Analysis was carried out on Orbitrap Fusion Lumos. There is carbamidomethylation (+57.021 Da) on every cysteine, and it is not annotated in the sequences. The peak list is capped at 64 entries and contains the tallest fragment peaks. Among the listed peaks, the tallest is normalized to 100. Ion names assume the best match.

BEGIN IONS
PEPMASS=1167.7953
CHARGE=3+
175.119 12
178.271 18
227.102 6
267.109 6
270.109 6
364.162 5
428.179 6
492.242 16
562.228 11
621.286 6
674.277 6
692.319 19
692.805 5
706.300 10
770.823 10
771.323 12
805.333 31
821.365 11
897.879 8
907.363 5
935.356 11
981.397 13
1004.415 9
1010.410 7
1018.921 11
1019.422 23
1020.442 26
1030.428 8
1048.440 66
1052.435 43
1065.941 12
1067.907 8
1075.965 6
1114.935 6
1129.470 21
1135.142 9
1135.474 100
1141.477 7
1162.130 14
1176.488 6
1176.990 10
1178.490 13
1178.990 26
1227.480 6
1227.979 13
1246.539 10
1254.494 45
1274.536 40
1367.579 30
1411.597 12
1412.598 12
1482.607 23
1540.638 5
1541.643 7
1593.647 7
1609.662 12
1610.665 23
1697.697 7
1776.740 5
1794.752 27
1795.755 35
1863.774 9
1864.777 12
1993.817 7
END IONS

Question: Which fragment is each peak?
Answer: y1 +R 175.12, y4 +STE 492.24, y5 +E 621.29, y6 +A 692.32, y7 +E 821.37, y8 +C 981.40, y9 +A 1052.44, y11 +SD 1254.49, y12 +I 1367.58, y13 +D 1482.61, y14 +Q 1610.67, y15 +S 1697.70, y16 +P 1794.75, y16++ 897.88, y21++ 1227.48, b6 674.28, b8 +CT 935.36, b9 +L 1048.44, b11 +PE 1274.54, b12 +H 1411.60, b12++ 706.30, b13 +E 1540.64, b13++ 770.82, b18++ 1067.91, y14-NH3 1593.65, y16-H2O 1776.74, y17-H3PO4 1863.77, y21-H3PO4++ 1178.49, b9-H2O 1030.43, b14-H3PO4 1609.66, b14-H3PO4++ 805.33, b18-H3PO4++ 1018.92, b21-H3PO4++ 1176.49, a8 907.36, a9 1020.44, a11 1246.54, precursor-H3PO4+++ 1135.14, precursor-NH3+++ 1162.13, internal-PE 227.10, internal-EH 267.11, internal-PEH 364.16, internal-PSQD 428.18, b13++ M+1 771.32, b18-H3PO4++ M+1 1019.42, b21-H3PO4++ M+1 1176.99, y21-H3PO4++ M+1 1178.99, y21++ M+1 1227.98, b12 M+1 1412.60, b13 M+1 1541.64, y16 M+1 1795.76, y17-H3PO4 M+1 1864.78

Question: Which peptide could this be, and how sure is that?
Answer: SEDADRCTLPEHES(ph)PSQDISDACEAESTER
Est. probability: 99%

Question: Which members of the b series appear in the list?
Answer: b6, b8, b9, b11, b12, b13 and b18.